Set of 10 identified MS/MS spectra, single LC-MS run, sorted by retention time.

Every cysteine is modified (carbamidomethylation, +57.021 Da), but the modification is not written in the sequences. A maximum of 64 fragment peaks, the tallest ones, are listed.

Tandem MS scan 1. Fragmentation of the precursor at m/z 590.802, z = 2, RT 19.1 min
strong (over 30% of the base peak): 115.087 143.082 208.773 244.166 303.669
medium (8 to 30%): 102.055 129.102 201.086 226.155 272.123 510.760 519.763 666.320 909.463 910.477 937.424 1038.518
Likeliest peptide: AAEADDKVHPK (confidence 90%)
Molecular formula: C50H81N15O18; Share of listed intensity explained: 77%
Assignments: 102.055 -> imm E; 115.087 -> a2; 129.102 -> y1-H2O; 143.082 -> b2; 201.086 -> internal AE; 226.155 -> y2-H2O; 244.166 -> y2; 272.123 -> b3; 510.760 -> y9-H2O²⁺; 519.763 -> y9²⁺; 909.463 -> y8; 937.424 -> b9; 1038.518 -> y9

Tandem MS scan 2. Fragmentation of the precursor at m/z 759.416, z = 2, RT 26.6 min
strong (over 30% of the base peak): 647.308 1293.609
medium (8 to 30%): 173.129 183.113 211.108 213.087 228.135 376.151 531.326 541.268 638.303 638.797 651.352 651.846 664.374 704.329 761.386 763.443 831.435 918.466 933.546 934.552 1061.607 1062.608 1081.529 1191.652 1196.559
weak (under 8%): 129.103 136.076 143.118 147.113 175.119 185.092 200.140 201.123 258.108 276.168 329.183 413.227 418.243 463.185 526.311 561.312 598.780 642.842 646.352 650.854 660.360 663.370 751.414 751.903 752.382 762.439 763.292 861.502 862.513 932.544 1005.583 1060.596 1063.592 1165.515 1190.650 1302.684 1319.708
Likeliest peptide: SIQEGAAVVHLHTR (confidence 90%)
Molecular formula: C65H108N22O20; Share of listed intensity explained: 12%
Assignments: 173.129 -> a2; 175.119 -> y1; 183.113 -> b2-H2O; 201.123 -> b2; 276.168 -> y2; 329.183 -> b3; 413.227 -> y3; 526.311 -> y4; 663.370 -> y5; 762.439 -> y6; 861.502 -> y7; 932.544 -> y8; 1060.596 -> y10

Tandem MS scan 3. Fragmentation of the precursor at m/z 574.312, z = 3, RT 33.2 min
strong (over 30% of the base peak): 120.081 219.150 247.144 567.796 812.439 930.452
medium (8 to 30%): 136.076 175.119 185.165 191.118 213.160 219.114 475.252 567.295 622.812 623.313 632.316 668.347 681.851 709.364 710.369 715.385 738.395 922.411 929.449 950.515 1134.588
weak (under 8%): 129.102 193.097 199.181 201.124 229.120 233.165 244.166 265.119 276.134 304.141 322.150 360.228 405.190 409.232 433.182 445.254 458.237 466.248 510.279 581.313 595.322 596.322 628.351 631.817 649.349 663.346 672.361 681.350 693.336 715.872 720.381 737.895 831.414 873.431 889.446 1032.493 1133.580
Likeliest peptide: FVLVEPSHPGNVGAAAR (confidence 99%)
Molecular formula: C77H121N23O22; Share of listed intensity explained: 50%
Assignments: 120.081 -> imm F; 175.119 -> y1; 185.165 -> internal VL-CO; 201.124 -> internal VE-CO; 213.160 -> internal VL; 219.150 -> a2; 229.120 -> internal VE; 247.144 -> b2; 304.141 -> internal PSH-H2O; 322.150 -> internal PSH; 360.228 -> b3; 445.254 -> y5; 475.252 -> y10²⁺; 567.295 -> y12²⁺; 622.812 -> y13-H2O²⁺; 631.817 -> y13²⁺; 681.350 -> y14²⁺; 715.385 -> y8; 737.895 -> y15²⁺; 812.439 -> y9; 1133.580 -> y12

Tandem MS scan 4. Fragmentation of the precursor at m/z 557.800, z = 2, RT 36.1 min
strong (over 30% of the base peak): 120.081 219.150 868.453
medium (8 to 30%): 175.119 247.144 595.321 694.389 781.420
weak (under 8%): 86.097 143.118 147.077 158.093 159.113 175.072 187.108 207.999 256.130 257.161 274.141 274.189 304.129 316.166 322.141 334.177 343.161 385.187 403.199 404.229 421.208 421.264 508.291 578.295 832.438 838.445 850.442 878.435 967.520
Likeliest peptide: FVSSVSSFVR (confidence 99%)
Molecular formula: C51H79N13O15; Share of listed intensity explained: 96%
Assignments: 120.081 -> imm F; 147.077 -> internal SS-CO; 158.093 -> y1-NH3; 159.113 -> internal VS-CO; 175.072 -> internal SS; 175.119 -> y1; 187.108 -> internal VS; 219.150 -> a2; 247.144 -> b2; 256.130 -> internal VSS-H2O; 257.161 -> y2-NH3; 274.141 -> internal VSS; 274.189 -> y2; 304.129 -> internal SSF-H2O; 316.166 -> b3-H2O; 322.141 -> internal SSF; 334.177 -> b3; 403.199 -> b4-H2O; 404.229 -> y3-NH3; 421.208 -> b4; 508.291 -> y4; 578.295 -> y5-NH3; 595.321 -> y5; 694.389 -> y6; 781.420 -> y7; 850.442 -> y8-H2O; 868.453 -> y8; 967.520 -> y9

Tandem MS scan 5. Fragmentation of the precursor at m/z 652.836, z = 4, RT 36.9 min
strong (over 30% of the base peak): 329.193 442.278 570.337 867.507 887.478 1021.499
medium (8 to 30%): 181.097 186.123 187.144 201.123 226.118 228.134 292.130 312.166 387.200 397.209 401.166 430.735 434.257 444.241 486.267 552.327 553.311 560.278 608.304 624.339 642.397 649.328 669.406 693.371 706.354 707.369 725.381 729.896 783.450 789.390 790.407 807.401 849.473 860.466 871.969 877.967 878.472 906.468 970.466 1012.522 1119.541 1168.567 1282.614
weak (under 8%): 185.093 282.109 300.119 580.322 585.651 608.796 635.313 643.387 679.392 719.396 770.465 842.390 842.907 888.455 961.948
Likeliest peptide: RTEVYGTVDFNKTNGAANVQLPGR isolated at M+1 (confidence 90%)
Molecular formula: C112H179N35O37; Share of listed intensity explained: 49%
Assignments: 201.123 -> internal TV; 228.134 -> internal VQ; 312.166 -> y3-NH3; 329.193 -> y3; 387.200 -> b3; 442.278 -> y4; 486.267 -> b4; 553.311 -> y5-NH3; 570.337 -> y5; 649.328 -> b5; 669.406 -> y6; 706.354 -> b6; 783.450 -> y7; 789.390 -> b7-H2O; 807.401 -> b7; 878.472 -> a8; 888.455 -> b8-H2O; 906.468 -> b8; 1021.499 -> b9; 1168.567 -> b10; 1282.614 -> b11

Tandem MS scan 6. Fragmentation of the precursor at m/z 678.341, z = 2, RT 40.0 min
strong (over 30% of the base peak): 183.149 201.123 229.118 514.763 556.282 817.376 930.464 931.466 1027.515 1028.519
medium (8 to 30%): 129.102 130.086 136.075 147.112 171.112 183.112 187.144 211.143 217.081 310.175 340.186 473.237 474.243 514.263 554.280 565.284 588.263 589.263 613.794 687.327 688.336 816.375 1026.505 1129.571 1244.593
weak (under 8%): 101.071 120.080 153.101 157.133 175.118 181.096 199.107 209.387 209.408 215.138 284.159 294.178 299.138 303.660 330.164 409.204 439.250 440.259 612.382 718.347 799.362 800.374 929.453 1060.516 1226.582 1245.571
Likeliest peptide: IDTPIEVDYYK (confidence 99%)
Molecular formula: C63H94N12O21; Share of listed intensity explained: 34%
Assignments: 129.102 -> y1-H2O; 130.086 -> y1-NH3; 136.075 -> imm Y; 147.112 -> y1; 201.123 -> a2; 229.118 -> b2; 310.175 -> y2; 330.164 -> b3; 340.186 -> internal PIE; 409.204 -> b4-H2O; 439.250 -> internal PIEV; 473.237 -> y3; 554.280 -> internal PIEVD; 588.263 -> y4; 687.327 -> y5; 816.375 -> y6; 929.453 -> y7; 1026.505 -> y8

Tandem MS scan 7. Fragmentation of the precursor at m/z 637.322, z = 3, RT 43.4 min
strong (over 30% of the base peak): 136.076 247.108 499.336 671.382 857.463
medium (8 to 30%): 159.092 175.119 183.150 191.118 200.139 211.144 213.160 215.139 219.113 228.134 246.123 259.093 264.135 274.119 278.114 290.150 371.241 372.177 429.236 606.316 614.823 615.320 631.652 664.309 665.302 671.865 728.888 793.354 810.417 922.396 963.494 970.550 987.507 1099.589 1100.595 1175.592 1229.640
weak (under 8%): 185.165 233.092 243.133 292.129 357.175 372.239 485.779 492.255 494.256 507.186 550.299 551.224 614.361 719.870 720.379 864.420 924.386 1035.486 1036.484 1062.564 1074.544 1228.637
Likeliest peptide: QYYNLEEIWGDKPVR (confidence 99%)
Molecular formula: C88H128N22O26; Share of listed intensity explained: 66%
Assignments: 136.076 -> imm Y; 159.092 -> imm W; 175.119 -> y1; 200.139 -> internal NL-CO; 215.139 -> internal LE-CO; 228.134 -> internal NL; 243.133 -> internal LE; 259.093 -> internal EE; 264.135 -> a2; 274.119 -> b2-H2O; 278.114 -> internal YN; 292.129 -> b2; 357.175 -> internal NLE; 371.241 -> y3; 372.177 -> internal LEE; 429.236 -> y7²⁺; 485.779 -> y8²⁺; 499.336 -> y4; 550.299 -> y9²⁺; 551.224 -> b4-H2O; 614.361 -> y5; 614.823 -> y10²⁺; 615.320 -> y10²⁺ M+1; 664.309 -> b5-H2O; 671.382 -> y6; 719.870 -> y12-NH3²⁺; 720.379 -> y12-NH3²⁺ M+1; 793.354 -> b6-H2O; 857.463 -> y7; 922.396 -> b7-H2O; 970.550 -> y8; 1035.486 -> b8-H2O; 1036.484 -> b8-H2O M+1; 1099.589 -> y9; 1228.637 -> y10; 1229.640 -> y10 M+1
Probably mixed in: VLVVNDAFELR [z=2] - 213.160 -> b2; 864.420 -> y7; 963.494 -> y8; 1062.564 -> y9; 1100.595 -> b10

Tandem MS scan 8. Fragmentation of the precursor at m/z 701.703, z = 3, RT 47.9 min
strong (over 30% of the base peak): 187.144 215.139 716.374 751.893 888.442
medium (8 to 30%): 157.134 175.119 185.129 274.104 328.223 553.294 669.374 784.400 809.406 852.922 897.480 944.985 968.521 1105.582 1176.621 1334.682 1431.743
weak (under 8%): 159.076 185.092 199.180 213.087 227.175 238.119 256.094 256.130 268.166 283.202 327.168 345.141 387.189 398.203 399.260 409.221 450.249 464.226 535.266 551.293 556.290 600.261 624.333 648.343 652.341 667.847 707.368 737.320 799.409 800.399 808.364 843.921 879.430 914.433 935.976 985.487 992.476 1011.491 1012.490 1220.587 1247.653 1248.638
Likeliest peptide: TLLASDAPSAAHAVELFAYR (confidence 99%)
Molecular formula: C95H147N25O29; Share of listed intensity explained: 90%
Assignments: 157.134 -> internal LA-CO; 159.076 -> internal AS; 175.119 -> y1; 185.092 -> internal PS; 185.129 -> internal LA; 187.144 -> a2; 199.180 -> internal LL-CO; 215.139 -> b2; 227.175 -> internal LL; 238.119 -> internal APS-H2O; 256.094 -> internal ASD-H2O; 256.130 -> internal APS; 274.104 -> internal ASD; 327.168 -> internal APSA; 328.223 -> b3; 345.141 -> internal ASDA; 387.189 -> internal LASD; 399.260 -> b4; 409.221 -> y3; 464.226 -> internal PSAAH; 535.266 -> internal PSAAHA; 553.294 -> y9²⁺; 556.290 -> y4; 624.333 -> y11²⁺; 652.341 -> y5-NH3; 667.847 -> y12²⁺; 669.374 -> y5; 707.368 -> y13-H2O²⁺; 716.374 -> y13²⁺; 751.893 -> y14²⁺; 800.399 -> y15-H2O²⁺; 809.406 -> y15²⁺; 843.921 -> y16-H2O²⁺; 852.922 -> y16²⁺; 879.430 -> y17-H2O²⁺; 888.442 -> y17²⁺; 897.480 -> y7; 935.976 -> y18-H2O²⁺; 944.985 -> y18²⁺; 968.521 -> y8; 1105.582 -> y9; 1176.621 -> y10; 1247.653 -> y11; 1334.682 -> y12; 1431.743 -> y13

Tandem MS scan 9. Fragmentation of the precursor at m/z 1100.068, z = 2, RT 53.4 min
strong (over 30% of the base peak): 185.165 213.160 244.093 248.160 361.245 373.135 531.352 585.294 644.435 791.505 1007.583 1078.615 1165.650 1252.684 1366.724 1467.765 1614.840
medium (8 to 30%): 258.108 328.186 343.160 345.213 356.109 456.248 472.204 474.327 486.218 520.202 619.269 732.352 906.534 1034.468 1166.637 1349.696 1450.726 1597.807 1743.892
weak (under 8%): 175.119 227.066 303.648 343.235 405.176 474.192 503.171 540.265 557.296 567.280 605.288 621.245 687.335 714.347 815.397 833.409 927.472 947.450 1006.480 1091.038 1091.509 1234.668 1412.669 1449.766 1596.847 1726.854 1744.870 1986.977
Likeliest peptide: IVDQEFTNSSATDFLGILTK (confidence 99%)
Molecular formula: C98H155N23O34; Share of listed intensity explained: 90%
Assignments: 185.165 -> a2; 213.160 -> b2; 244.093 -> internal DQ; 248.160 -> y2; 258.108 -> internal QE; 328.186 -> b3; 343.160 -> internal VDQ; 343.235 -> y3-H2O; 361.245 -> y3; 373.135 -> internal DQE; 405.176 -> internal QEF; 456.248 -> b4; 472.204 -> internal VDQE; 474.327 -> y4; 520.202 -> internal DQEF; 531.352 -> y5; 557.296 -> a5; 567.280 -> b5-H2O; 585.294 -> b5; 644.435 -> y6; 714.347 -> b6-H2O; 732.352 -> b6; 791.505 -> y7; 815.397 -> b7-H2O; 833.409 -> b7; 906.534 -> y8; 927.472 -> y17-H2O²⁺; 947.450 -> b8; 1006.480 -> a9; 1007.583 -> y9; 1034.468 -> b9; 1078.615 -> y10; 1165.650 -> y11; 1234.668 -> y12-H2O; 1252.684 -> y12; 1349.696 -> y13-NH3; 1366.724 -> y13; 1449.766 -> y14-H2O; 1450.726 -> y14-NH3; 1467.765 -> y14; 1596.847 -> y15-H2O; 1597.807 -> y15-NH3; 1614.840 -> y15; 1726.854 -> y16-NH3; 1743.892 -> y16; 1986.977 -> y18

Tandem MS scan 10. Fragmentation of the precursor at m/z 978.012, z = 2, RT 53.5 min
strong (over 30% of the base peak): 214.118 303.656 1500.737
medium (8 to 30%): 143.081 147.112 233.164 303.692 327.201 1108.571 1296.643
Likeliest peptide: AAALQGFSTATDLADYLVK (confidence 90%)
Molecular formula: C88H139N21O29; Share of listed intensity explained: 71%
Assignments: 143.081 -> b2; 147.112 -> y1; 214.118 -> b3; 327.201 -> b4; 1108.571 -> y10; 1296.643 -> y12; 1500.737 -> y14

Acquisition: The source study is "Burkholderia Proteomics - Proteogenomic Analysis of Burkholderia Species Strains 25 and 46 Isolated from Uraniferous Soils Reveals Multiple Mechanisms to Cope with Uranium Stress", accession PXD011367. The analysed material came from Burkholderia sp. H5.7(2011). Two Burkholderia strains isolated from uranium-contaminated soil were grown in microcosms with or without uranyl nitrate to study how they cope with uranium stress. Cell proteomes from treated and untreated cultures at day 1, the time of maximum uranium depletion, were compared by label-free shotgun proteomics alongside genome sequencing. Conditions of this sample: strain: SRS-46; genome: SAMN08567954; material: cells; treatment: untreated (no uranium); dose: 0 µM uranium; time: 1 day; medium: 4 M medium with 0.04% yeast extract. Protease for the digest: trypsin. Acquisition was done on Q Exactive.